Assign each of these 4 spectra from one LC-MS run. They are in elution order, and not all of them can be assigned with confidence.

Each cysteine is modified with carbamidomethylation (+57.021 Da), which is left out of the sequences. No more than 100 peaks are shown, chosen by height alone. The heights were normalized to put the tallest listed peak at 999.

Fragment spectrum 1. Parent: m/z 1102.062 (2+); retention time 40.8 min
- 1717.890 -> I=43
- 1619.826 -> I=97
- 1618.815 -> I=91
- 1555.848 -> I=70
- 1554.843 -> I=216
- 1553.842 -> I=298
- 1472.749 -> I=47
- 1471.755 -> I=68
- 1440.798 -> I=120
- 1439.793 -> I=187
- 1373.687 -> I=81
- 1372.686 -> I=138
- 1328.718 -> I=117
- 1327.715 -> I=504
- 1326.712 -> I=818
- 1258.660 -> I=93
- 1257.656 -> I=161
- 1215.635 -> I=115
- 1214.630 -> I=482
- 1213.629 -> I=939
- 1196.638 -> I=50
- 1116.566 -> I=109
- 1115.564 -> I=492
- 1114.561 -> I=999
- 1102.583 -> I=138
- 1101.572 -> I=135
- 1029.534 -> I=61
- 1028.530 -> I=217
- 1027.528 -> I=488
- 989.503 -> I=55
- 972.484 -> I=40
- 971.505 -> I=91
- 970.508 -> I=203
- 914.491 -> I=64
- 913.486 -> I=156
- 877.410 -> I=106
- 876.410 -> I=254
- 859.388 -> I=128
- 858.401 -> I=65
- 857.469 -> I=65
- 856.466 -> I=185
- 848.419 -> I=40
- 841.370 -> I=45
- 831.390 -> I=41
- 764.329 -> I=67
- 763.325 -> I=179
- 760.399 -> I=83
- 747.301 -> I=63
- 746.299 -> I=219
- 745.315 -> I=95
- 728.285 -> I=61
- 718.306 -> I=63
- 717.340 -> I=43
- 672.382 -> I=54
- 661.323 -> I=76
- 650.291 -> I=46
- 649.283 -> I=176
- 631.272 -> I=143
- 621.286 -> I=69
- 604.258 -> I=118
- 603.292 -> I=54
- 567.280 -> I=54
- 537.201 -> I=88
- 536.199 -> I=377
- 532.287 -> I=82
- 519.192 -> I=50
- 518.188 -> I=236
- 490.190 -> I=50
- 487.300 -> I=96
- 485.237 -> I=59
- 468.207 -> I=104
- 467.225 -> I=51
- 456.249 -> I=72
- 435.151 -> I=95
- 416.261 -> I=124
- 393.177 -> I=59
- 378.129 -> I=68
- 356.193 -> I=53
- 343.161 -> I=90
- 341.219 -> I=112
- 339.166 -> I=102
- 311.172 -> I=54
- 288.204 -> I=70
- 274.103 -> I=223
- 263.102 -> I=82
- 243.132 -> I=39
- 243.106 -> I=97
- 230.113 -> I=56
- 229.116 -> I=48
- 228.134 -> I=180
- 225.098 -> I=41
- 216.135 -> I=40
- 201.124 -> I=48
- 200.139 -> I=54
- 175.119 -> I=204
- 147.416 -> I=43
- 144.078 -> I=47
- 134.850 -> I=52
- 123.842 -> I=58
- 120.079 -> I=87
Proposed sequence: TGDFDINIIVSGGGPSGQAGAIR selected as M+1 (prob. 0.99)
Calculated mass: 2201.1077 Da; Order not shown by the fragments: T1-D3, F4-D5, P15-S16, G17-Q18, G20-A21
Matched peaks:
175.12 → y1
288.20 → y2
416.26 → y4
487.30 → y5
672.38 → y7
856.47 → y9
913.49 → y10
970.51 → y11
1027.53 → y12
1114.56 → y13
1213.63 → y14
1326.71 → y15
1439.79 → y16
1553.84 → y17
274.10 → b3
536.20 → b5
649.28 → b6
763.33 → b7
876.41 → b8
989.50 → b9
518.19 → b5-18
631.27 → b6-18
745.32 → b7-18
746.30 → b7-17
858.40 → b8-18
859.39 → b8-17
621.29 → a6
848.42 → a8
200.14 → int(IN-28)
228.13 → int(IN)
263.10 → int(DF)
341.22 → int(INI)
343.16 → int(DIN)
378.13 → int(DFD)
435.15 → int(GDFD)
456.25 → int(DINI)
120.08 → F immonium
519.19 → b5-18 M+1
537.20 → b5 M+1
650.29 → b6 M+1
747.30 → b7-17 M+1
764.33 → b7 M+1
857.47 → y9 M+1
877.41 → b8 M+1
914.49 → y10 M+1
971.51 → y11 M+1
1028.53 → y12 M+1
1029.53 → y12 M+2
1115.56 → y13 M+1
1116.57 → y13 M+2
1214.63 → y14 M+1
1215.64 → y14 M+2
1327.72 → y15 M+1
1328.72 → y15 M+2
1440.80 → y16 M+1
1554.84 → y17 M+1
1555.85 → y17 M+2

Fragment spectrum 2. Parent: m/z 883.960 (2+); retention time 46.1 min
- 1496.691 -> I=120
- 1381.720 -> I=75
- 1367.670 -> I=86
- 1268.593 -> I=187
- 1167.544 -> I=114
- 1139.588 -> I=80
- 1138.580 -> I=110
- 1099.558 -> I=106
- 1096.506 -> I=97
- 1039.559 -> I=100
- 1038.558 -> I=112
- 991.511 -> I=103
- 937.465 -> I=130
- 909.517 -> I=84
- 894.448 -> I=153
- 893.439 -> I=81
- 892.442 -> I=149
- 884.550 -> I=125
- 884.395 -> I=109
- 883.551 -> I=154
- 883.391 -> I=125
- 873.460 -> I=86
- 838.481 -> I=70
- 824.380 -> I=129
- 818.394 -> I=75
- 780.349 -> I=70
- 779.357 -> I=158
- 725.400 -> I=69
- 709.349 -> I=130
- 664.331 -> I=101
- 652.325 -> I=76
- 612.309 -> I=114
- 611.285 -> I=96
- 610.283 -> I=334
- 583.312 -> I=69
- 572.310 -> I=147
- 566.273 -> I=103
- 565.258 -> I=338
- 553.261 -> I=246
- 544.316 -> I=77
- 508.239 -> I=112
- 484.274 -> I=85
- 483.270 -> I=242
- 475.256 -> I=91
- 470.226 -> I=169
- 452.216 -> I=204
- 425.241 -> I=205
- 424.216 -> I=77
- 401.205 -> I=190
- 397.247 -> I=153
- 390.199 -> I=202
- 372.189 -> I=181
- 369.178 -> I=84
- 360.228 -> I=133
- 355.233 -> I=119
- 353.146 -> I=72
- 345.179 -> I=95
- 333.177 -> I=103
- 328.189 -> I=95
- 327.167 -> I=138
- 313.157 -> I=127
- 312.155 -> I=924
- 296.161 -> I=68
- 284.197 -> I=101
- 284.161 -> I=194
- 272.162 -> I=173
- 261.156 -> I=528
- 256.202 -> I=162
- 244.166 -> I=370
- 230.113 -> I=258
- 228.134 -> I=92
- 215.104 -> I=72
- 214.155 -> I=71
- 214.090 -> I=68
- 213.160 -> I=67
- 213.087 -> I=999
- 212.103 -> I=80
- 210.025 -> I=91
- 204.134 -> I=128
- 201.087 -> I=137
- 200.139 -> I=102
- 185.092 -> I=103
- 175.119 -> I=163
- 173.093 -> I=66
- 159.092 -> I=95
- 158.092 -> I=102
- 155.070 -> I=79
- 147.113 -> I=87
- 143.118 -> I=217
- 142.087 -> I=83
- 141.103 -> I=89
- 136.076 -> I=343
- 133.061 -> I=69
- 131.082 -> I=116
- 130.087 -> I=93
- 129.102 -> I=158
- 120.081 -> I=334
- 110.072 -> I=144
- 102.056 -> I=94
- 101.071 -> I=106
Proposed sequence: EALANDIEALLEPNPR selected as M+2 (prob. 0.90)
Calculated mass: 1763.9054 Da; Order not shown by the fragments: E1-A2, L3-I7, P13-P15
Matched peaks:
175.12 → y1
483.27 → y4
612.31 → y5
725.40 → y6
838.48 → y7
909.52 → y8
1038.56 → y9
201.09 → b2
158.09 → y1-17
296.16 → b3-18
709.35 → b7-18
102.06 → a1
173.09 → a2
484.27 → y4 M+1
1039.56 → y9 M+1

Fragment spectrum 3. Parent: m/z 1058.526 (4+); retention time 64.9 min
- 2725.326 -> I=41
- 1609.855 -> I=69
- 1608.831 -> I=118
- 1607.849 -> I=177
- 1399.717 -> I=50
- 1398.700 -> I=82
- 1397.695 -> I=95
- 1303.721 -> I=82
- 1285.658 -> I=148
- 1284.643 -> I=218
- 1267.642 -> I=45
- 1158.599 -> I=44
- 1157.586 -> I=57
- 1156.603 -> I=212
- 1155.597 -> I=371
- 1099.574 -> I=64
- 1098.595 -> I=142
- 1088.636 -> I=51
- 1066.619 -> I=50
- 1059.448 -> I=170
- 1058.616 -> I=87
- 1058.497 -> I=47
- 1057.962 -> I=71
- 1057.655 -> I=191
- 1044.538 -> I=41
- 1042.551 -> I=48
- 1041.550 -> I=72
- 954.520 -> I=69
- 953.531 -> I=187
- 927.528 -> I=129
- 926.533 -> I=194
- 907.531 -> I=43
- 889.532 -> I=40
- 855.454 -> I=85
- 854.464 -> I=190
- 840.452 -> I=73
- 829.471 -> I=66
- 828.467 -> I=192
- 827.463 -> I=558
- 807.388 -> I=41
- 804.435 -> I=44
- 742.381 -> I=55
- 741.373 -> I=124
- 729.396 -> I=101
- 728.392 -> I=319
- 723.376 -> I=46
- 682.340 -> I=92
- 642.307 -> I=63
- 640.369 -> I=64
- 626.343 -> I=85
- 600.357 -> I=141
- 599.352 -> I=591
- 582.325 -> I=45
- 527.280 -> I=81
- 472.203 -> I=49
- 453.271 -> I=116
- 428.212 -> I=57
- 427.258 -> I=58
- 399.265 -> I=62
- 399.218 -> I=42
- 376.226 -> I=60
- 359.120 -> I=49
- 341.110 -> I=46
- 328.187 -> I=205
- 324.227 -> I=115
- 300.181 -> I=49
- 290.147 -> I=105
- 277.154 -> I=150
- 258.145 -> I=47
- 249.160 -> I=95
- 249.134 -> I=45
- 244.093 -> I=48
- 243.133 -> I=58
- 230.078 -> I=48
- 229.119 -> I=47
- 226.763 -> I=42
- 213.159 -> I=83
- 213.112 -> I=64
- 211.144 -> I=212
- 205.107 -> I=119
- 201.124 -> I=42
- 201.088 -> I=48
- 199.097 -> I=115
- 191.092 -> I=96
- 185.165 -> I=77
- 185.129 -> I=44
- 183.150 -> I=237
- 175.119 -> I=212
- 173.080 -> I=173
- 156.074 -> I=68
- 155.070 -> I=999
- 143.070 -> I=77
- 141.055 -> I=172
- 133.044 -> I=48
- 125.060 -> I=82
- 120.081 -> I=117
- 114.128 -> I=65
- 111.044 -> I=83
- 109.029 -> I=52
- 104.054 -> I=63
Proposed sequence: LVDVAQDLVIAEFDCGTQNGLTMMPIIEGGDVVEPLVDR selected as M+2 (prob. 0.70) / LVDVAQDLVIAEFDCGTQN[+0.9840]GLTMMPIIEGGDVVEPLVDR selected as M+1 (prob. 0.25)
Matched peaks, assuming the first:
175.12 → y1
290.15 → y2
599.35 → y5
300.18 → y5^2
728.39 → y6
827.46 → y7
926.53 → y8
1041.55 → y9
1098.60 → y10
1155.60 → y11
1284.64 → y12
1607.85 → y15
804.44 → y15^2
213.16 → b2
328.19 → b3
427.26 → b4
626.34 → b6
741.37 → b7
854.46 → b8
953.53 → b9
1066.62 → b10
582.33 → y5-17
723.38 → b7-18
185.17 → a2
183.15 → int(PI-28)
185.13 → int(IA)
201.09 → int(AE)
201.12 → int(DL-28)
211.14 → int(PI)
229.12 → int(DL)
230.08 → int(GGD)
243.13 → int(IE)
244.09 → int(QD)
324.23 → int(PII)
359.12 → int(EGGD)
428.21 → int(AQDL)
453.27 → int(PIIE)
104.05 → M immonium
120.08 → F immonium
133.04 → C(cam) immonium
600.36 → y5 M+1
729.40 → y6 M+1
742.38 → b7 M+1
828.47 → y7 M+1
829.47 → y7 M+2
927.53 → y8 M+1
1042.55 → y9 M+1
1156.60 → y11 M+1

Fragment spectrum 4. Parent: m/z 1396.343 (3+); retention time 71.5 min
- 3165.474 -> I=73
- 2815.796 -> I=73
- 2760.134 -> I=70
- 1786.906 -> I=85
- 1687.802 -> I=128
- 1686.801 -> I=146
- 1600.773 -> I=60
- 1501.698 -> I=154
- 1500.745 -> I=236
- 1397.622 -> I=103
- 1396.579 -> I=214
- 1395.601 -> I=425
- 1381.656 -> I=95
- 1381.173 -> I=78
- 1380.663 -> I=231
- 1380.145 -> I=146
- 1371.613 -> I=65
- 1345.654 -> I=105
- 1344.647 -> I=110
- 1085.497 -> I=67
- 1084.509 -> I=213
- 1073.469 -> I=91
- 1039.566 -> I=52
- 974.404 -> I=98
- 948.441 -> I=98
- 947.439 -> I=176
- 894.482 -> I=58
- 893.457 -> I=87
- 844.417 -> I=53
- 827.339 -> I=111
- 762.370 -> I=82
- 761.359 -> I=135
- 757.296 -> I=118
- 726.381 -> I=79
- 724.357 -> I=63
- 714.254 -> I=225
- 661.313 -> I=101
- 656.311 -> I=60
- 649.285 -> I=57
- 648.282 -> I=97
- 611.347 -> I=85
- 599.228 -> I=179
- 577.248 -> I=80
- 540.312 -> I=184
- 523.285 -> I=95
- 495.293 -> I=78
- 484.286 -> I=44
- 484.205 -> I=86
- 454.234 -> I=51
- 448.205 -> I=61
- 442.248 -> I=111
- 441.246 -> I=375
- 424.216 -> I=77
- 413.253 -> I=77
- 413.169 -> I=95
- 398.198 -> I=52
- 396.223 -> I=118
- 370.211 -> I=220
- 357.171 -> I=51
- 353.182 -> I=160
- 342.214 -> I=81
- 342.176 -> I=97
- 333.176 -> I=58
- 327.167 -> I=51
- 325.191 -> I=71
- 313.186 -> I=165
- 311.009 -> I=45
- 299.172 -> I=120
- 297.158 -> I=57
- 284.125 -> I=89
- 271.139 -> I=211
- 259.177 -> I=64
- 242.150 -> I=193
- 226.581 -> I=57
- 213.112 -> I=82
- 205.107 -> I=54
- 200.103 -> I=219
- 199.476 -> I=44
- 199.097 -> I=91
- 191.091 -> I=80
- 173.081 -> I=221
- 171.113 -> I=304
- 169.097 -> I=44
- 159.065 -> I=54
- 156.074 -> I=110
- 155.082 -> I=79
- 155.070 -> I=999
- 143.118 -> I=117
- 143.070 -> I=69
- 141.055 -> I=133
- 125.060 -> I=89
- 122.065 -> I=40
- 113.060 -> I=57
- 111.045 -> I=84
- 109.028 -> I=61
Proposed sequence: AVAQAVADSVEDGTIPADEADDLFVSVGVFIHWLAEDDAK selected as M+1 (prob. 0.90)
Calculated mass: 4185.0066 Da; Order not shown by the fragments: A1-V2, S9-I15, P16-F24, V25-V27, G28-V29, F30-I31, D38-K40
Matched peaks:
333.18 → y3
448.21 → y4
577.25 → y5
648.28 → y6
761.36 → y7
947.44 → y8
1084.51 → y9
1344.65 → y11
1500.75 → y13
893.46 → y16^2
1380.15 → y25^2
171.11 → b2
242.15 → b3
370.21 → b4
441.25 → b5
540.31 → b6
611.35 → b7
726.38 → b8
353.18 → b4-17
424.22 → b5-17
523.29 → b6-17
894.48 → b10-18
143.12 → a2
342.21 → a4
413.25 → a5
271.14 → int(AQA)
284.13 → int(PAD)
299.17 → int(VAQ)
413.17 → int(PADE)
484.21 → int(PADEA)
599.23 → int(PADEAD)
442.25 → b5 M+1
649.29 → y6 M+1
948.44 → y8 M+1
1345.65 → y11 M+1

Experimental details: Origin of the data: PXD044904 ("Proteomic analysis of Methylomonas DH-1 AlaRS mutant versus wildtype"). The sample was prepared from Methylomonas sp. The study asks why a single-point mutation (L219M) in alanyl-tRNA synthetase raises lactate tolerance in the methanotroph Methylomonas sp. DH-1. Whole-cell proteomes of strains carrying wild-type AlaRS or AlaRS L219M were compared under normal growth and lactate stress. Conditions of this sample: strain: DH-1; material: cells; medium: nitrate mineral salts medium with 20% methane. The protease used was trypsin. Note that the data were acquired on Q Exactive Plus with HCD fragmentation.